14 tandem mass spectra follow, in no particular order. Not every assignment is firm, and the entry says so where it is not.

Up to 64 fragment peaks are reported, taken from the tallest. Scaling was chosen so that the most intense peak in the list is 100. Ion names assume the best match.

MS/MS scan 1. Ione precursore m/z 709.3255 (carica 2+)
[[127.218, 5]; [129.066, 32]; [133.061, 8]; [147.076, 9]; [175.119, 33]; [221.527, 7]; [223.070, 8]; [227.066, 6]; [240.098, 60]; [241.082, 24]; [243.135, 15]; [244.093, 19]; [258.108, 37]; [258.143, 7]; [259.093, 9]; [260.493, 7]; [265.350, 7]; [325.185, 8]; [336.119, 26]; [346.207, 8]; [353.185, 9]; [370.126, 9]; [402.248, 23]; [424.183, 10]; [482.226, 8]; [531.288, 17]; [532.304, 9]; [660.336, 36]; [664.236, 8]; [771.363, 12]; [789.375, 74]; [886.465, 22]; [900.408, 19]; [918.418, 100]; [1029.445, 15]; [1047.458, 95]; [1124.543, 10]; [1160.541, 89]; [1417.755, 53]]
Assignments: y1 175.119; b2-H2O 240.098; b2-NH3 241.082; LE internal 243.135; b2 258.108; EE internal 259.093; b3-H2O 353.185; y3 402.248; b4-H2O 482.226; y4 531.288; y5 660.336; y6-H2O 771.363; y6 789.375; y7-H2O 900.408; y7 918.418; y8-H2O 1029.445; y8 1047.458; y9 1160.541
Putative peptide: EQLEEEEEAK(+27.99)R (0.90)

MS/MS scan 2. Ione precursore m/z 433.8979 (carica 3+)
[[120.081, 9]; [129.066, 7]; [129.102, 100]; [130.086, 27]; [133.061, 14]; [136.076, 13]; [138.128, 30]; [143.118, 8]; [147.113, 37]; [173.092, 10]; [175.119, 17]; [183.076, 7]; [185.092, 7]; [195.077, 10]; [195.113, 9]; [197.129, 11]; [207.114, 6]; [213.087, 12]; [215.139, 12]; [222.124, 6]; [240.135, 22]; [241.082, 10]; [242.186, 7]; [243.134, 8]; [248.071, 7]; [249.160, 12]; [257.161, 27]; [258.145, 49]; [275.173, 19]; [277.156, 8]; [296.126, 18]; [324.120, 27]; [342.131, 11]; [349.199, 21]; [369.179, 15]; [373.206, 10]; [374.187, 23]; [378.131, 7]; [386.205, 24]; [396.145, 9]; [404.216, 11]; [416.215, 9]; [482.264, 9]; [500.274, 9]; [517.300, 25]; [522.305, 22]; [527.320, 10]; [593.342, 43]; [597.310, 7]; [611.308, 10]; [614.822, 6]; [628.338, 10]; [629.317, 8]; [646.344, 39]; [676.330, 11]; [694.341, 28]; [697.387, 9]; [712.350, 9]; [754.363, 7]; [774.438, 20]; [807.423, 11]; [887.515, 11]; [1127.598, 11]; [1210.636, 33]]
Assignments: y1-H2O 129.102; y1-NH3 130.086; y1 147.113; b2 183.076; y2-H2O 257.161; y2-NH3 258.145; y2 275.173; E(-18.01)TE-H2O internal 324.120; E(-18.01)TE internal 342.131; y3-H2O 386.205; y3 404.216; y4-NH3 500.274; y4 517.300; y10²⁺ 614.822; y5-H2O 628.338; y5-NH3 629.317; y5 646.344; y6 774.438; y7 887.515; y10-H2O 1210.636
Putative peptide: AE(-18.01)TELKELEQK (0.65) / AET(-18.01)ELKELEQK (0.15) / AETE(-18.01)LKELEQK (0.10)
Positional isomers that this scan does not fully resolve.

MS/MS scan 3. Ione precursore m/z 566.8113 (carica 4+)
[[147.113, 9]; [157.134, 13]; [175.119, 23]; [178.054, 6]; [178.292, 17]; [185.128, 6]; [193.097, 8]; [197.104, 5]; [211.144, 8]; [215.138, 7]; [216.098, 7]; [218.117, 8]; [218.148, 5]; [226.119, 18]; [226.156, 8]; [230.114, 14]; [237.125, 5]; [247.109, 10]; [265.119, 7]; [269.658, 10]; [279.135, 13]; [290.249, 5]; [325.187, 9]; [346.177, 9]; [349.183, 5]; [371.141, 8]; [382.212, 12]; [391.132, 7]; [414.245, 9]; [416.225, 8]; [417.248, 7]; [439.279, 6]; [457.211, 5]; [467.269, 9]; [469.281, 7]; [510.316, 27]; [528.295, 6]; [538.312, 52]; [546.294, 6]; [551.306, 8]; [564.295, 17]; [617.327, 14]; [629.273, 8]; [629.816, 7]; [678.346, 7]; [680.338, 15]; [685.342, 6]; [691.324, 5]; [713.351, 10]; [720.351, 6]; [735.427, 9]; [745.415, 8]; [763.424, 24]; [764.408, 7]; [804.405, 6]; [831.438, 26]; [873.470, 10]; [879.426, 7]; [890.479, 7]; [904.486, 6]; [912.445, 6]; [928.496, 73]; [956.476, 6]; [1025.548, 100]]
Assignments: y1 147.113; b2-NH3 197.104; IP internal 211.144; TI internal 215.138; y2 218.148; PQ internal 226.119; PK internal 226.156; YT-CO internal 237.125; YT-H2O internal 247.109; YT internal 265.119; b5²⁺ 269.658; PK(+27.99)A internal 325.187; b7²⁺ 382.212; y7²⁺ 416.225; a4 439.279; b4 467.269; a5 510.316; b5 538.312; a7 735.427; b7-H2O 745.415; b7 763.424; y7 831.438; y16-H2O²⁺ 890.479; y8 928.496; b9 1025.548
Putative peptide: GRPK(+27.99)APQVYTIPPPKEQMAK (0.40)

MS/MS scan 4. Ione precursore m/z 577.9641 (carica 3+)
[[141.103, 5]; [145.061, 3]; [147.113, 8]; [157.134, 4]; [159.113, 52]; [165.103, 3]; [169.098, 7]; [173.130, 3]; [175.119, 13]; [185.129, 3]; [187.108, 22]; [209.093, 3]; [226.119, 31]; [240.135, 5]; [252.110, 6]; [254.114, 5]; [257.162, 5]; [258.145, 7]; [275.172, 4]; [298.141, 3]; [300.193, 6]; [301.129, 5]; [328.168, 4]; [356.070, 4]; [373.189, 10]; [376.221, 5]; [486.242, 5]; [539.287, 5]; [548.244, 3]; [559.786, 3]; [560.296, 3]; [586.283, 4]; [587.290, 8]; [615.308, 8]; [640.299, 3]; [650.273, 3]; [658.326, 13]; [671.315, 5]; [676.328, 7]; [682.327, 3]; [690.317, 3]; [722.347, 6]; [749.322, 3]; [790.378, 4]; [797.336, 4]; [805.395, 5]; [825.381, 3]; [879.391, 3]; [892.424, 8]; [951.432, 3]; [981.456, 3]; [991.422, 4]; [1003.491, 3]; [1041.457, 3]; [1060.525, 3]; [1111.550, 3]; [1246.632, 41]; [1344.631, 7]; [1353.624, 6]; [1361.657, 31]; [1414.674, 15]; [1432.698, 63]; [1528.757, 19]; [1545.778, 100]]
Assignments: LA-CO internal 157.134; a2 159.113; b2-H2O 169.098; y1 175.119; LA internal 185.129; b2 187.108; b3 300.193; y10²⁺ 559.786; y11-NH3²⁺ 615.308; y6-NH3 682.327; y11 1246.632; y12-NH3 1344.631; y12 1361.657; y13-H2O 1414.674; y13 1432.698; y14-NH3 1528.757; y14 1545.778
Putative peptide: SVLADQGKSFATASH(+57.02)R (0.25)

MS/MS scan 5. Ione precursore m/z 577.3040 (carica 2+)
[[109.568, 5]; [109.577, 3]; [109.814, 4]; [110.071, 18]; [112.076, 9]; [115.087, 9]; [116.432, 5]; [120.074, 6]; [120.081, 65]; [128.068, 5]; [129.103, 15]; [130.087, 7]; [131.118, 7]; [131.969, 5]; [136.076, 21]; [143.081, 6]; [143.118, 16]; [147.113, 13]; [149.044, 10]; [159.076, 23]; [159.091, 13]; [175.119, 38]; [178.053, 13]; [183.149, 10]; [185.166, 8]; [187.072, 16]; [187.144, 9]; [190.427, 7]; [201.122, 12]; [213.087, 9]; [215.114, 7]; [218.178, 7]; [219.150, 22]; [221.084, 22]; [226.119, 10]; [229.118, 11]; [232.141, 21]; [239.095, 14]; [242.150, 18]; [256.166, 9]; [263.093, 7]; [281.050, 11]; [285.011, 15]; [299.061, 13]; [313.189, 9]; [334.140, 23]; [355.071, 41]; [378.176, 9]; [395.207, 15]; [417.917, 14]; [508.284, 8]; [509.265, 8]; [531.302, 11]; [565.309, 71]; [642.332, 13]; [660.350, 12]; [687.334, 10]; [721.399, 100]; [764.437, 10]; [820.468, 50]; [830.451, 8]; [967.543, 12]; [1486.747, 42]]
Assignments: imm(F) 120.081; imm(Y) 136.076; a2 159.076; y1 175.119; b2 187.072; y2-NH3 215.114; y2 232.141; VK(+27.99) internal 256.166; VK(+27.99)G internal 313.189; b3 334.140; y3-NH3 378.176; y3 395.207; y4 508.284; y5 565.309; y6 721.399; y7 820.468; y8 967.543
Putative peptide: DAFVK(+27.99)GIYGR (0.90)

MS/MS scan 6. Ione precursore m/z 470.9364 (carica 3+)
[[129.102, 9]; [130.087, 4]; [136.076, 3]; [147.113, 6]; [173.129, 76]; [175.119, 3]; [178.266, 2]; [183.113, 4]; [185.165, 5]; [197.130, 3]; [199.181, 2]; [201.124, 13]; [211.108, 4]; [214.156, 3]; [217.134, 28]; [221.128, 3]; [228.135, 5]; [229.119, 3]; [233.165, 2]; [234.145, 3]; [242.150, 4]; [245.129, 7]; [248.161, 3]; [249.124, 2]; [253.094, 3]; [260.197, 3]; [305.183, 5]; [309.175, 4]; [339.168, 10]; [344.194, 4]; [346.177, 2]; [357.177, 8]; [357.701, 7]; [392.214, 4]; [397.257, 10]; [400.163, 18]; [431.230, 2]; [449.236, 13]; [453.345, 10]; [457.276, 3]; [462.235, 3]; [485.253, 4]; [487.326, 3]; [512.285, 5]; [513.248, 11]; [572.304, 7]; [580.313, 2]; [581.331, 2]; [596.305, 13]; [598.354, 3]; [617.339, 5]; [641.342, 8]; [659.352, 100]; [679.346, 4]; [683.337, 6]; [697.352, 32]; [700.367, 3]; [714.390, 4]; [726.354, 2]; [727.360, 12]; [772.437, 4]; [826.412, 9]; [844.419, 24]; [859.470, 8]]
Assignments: y1-H2O 129.102; y1-NH3 130.087; y1 147.113; y3 344.194; y4 457.276; y9-NH3²⁺ 512.285; y5 572.304; b5-NH3 581.331; b5 598.354; y6-NH3 683.337; y6 700.367
Putative peptide: KLEVQLQDLQS(-18.01)K (0.25) / KLEVQLQD(-18.01)LQSK (0.10)
Positional isomers that this scan does not fully resolve.

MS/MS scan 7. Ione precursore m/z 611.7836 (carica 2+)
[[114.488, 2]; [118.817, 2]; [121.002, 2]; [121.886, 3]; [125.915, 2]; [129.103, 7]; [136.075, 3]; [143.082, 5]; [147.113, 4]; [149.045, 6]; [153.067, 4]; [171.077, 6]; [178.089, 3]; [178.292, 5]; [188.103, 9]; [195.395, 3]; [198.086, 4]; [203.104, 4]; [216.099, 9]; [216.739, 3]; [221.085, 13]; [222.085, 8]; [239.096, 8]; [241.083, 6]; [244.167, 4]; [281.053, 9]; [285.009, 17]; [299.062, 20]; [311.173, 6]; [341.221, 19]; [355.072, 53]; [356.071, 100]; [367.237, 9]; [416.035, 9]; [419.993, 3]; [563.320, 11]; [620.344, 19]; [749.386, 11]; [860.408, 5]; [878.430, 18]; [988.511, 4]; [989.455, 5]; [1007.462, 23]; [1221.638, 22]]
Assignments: y1-H2O 129.103; imm(Y) 136.075; y1 147.113; a2 188.103; b2-H2O 198.086; b2 216.099; GPK(+27.99) internal 311.173; y4 563.320; y5 620.344; y6 749.386; y7 878.430; y8-H2O 989.455; y8 1007.462
Putative peptide: NTEEEGPK(+27.99)YK (0.90)

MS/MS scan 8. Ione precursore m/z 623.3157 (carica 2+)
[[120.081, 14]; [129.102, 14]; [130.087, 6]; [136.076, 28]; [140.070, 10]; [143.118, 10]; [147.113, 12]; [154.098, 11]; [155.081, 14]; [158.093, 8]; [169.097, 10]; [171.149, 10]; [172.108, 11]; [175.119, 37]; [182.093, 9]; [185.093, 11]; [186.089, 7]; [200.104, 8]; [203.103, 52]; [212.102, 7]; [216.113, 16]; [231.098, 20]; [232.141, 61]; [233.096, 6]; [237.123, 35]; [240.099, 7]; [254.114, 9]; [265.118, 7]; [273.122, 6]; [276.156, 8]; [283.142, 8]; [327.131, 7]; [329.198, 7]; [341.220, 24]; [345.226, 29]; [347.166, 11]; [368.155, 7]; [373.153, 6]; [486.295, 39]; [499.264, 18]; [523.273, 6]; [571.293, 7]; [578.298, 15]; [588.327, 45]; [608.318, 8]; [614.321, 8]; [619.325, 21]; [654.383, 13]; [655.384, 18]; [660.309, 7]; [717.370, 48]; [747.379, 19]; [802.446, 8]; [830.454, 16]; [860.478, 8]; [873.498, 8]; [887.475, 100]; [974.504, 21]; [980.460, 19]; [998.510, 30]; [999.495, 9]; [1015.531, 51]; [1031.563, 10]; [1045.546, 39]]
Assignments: nothing assigned
Putative peptide: unidentified

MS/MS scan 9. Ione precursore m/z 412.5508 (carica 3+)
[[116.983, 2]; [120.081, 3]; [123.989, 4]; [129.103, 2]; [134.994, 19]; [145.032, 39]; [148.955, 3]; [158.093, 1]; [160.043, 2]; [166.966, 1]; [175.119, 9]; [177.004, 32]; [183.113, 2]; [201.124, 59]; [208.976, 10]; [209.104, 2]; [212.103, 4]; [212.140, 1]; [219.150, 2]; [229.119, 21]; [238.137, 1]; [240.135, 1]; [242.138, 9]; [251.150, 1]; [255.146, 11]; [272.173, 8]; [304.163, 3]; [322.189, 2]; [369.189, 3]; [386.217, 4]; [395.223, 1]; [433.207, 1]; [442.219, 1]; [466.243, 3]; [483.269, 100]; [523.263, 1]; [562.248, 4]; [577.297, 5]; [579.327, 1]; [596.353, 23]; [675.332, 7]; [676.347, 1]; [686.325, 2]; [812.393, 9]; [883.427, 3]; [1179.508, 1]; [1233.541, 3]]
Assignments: y1-NH3 158.093; y1 175.119; a3 212.140; b3 240.135; y2 304.163; y3 433.207; y7²⁺ 442.219; y4 562.248; y5 675.332; y6 812.393; y7 883.427
Putative peptide: T(-18.01)GVLAHLEEER (0.40)

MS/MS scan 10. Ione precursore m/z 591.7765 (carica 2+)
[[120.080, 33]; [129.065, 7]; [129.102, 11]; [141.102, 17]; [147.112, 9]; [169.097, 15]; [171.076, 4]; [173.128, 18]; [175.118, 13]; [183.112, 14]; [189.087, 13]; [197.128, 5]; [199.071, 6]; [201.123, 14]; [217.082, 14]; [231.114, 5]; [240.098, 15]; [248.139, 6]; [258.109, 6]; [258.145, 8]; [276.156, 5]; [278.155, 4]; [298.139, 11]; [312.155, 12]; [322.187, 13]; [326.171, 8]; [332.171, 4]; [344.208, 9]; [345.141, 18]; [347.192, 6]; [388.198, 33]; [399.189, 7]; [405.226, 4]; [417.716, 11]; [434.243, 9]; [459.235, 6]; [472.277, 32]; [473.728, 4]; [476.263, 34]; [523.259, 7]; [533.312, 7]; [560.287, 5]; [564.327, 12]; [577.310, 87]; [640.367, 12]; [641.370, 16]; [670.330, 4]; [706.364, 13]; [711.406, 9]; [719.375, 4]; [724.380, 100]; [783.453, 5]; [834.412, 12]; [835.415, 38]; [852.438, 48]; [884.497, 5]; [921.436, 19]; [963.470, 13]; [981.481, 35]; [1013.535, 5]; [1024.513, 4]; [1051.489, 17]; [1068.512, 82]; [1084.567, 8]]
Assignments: imm(F) 120.080; y1-H2O 129.102; y1 147.112; y2 278.155; y3 434.243; y4 533.312; y6 719.375; y7 834.412; y8 921.436; y9-NH3 1051.489; y9 1068.512
Putative peptide: GGFSDADVK(+27.99)MK (0.90)

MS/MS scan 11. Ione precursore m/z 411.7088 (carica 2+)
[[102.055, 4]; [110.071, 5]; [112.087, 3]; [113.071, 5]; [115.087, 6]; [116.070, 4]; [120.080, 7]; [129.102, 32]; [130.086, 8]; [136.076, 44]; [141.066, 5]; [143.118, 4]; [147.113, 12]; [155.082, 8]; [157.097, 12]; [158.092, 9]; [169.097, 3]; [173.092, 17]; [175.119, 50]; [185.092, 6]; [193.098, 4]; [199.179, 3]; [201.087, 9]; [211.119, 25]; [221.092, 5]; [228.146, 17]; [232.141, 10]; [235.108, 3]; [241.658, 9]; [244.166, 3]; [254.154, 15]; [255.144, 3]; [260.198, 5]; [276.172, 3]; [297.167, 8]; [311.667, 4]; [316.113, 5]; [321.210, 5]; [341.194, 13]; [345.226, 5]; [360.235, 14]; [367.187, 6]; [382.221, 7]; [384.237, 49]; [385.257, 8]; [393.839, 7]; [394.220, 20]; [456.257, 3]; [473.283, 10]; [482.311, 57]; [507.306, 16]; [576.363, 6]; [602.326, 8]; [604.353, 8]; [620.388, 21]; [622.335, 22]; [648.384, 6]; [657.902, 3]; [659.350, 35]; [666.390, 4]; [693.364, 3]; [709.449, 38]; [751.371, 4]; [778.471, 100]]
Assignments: imm(E) 102.055; imm(R-NH3) 112.087; imm(F) 120.080; y1-NH3 158.092; a2 173.092; y1 175.119; b2 201.087; y2 232.141; y4²⁺ 254.154; y5²⁺ 311.667; b3 316.113; y3 360.235; y6-H2O²⁺ 367.187; y4 507.306; y5 622.335; y6 751.371
Putative peptide: AEDFKGR (0.98)

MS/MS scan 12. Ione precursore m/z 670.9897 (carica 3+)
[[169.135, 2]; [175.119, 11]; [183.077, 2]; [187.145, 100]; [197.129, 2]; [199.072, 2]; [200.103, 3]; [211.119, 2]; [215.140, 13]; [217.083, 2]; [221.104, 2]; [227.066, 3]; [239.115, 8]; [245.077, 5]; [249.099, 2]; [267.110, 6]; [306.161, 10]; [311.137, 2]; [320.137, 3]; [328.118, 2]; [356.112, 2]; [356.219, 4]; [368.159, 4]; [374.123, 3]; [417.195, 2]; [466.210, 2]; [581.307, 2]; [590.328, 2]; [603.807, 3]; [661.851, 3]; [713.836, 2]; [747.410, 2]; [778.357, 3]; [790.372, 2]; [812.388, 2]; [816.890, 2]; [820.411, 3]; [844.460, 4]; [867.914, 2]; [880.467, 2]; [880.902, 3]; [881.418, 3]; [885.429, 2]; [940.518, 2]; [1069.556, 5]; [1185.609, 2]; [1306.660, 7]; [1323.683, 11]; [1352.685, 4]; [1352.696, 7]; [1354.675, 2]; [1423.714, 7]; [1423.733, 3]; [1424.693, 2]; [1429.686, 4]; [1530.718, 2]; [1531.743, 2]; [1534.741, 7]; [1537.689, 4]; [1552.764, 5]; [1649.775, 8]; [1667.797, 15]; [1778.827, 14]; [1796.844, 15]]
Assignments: y1 175.119; a2 187.145; b2-H2O 197.129; AQ internal 200.103; TH-CO internal 211.119; b2 215.140; ED-CO internal 217.083; TH-H2O internal 221.104; ED-H2O internal 227.066; TH internal 239.115; ED internal 245.077; HE-H2O internal 249.099; HE internal 267.110; y2 306.161; EDE-H2O internal 356.112; THE internal 368.159; EDE internal 374.123; y3 417.195; HEAQ internal 466.210; y11 1352.685; y12 1423.714; y13-H2O 1534.741; y13 1552.764; y14-H2O 1649.775; y14 1667.797; y15-H2O 1778.827; y15 1796.844
Putative peptide: TLEDEAKTHEAQIQE(-18.01)MR (0.55) / TLEDEAKT(-18.01)HEAQIQEMR (0.20) / TLEDEAKTHE(-18.01)AQIQEMR (0.15)
Positional isomers that this scan does not fully resolve.

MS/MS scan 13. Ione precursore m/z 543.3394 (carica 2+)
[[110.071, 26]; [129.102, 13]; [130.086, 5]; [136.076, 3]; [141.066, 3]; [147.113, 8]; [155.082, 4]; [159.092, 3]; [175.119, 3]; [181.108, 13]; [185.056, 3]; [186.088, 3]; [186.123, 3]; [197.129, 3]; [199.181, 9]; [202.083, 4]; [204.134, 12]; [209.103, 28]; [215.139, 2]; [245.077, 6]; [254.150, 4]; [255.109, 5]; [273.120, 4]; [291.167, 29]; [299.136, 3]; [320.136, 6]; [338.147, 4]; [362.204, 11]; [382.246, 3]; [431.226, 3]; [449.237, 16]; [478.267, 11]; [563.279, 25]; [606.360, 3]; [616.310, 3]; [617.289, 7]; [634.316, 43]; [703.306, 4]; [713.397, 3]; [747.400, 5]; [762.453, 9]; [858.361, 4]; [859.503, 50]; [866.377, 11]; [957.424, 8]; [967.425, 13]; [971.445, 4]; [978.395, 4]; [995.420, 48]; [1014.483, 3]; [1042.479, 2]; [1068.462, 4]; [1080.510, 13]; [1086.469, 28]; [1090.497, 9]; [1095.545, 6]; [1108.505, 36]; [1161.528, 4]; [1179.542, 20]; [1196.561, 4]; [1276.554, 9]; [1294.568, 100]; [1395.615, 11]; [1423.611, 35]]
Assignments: y1-H2O 129.102; y1-NH3 130.086; imm(Y) 136.076; y1 147.113; a2 199.181; y4 478.267; y5 606.360; y7 762.453; y8 859.503
Putative peptide: LLPGVKPAYK (0.85)

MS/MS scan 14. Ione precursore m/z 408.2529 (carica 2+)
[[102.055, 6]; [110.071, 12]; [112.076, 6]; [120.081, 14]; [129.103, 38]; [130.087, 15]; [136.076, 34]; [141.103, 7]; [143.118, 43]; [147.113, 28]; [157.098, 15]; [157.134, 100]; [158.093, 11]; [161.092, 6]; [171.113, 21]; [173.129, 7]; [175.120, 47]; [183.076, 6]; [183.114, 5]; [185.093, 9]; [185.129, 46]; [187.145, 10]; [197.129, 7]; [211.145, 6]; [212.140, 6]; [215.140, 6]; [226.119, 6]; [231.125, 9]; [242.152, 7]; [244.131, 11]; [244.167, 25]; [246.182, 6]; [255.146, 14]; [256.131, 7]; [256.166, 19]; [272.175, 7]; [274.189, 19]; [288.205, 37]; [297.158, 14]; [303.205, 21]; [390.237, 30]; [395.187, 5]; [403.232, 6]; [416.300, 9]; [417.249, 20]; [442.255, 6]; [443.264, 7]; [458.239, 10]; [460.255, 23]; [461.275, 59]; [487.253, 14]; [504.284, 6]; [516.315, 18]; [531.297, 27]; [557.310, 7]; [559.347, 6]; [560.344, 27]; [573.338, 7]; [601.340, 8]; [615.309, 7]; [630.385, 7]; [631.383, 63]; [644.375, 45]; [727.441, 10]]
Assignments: y1-H2O 129.103; y1-NH3 130.087; y1 147.113; a2 157.134; b2 185.129; AVA internal 242.152; b3 256.166; y2 303.205; y3 390.237; y4-H2O 443.264; y4 461.275; y5 560.344; y6 631.383; y7-NH3 727.441
Putative peptide: ALAVASK(+27.99)K (0.90)

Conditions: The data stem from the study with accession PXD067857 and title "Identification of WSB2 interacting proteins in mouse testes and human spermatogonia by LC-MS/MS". The study's record names Homo sapiens and Mus musculus. Sample details: material: testis lysate; treatment: control IgG pull-down. The digest was prepared with trypsin. Instrument of acquisition: Orbitrap Fusion Lumos. Charge deconvolution was applied to those fragments whose charge was readable.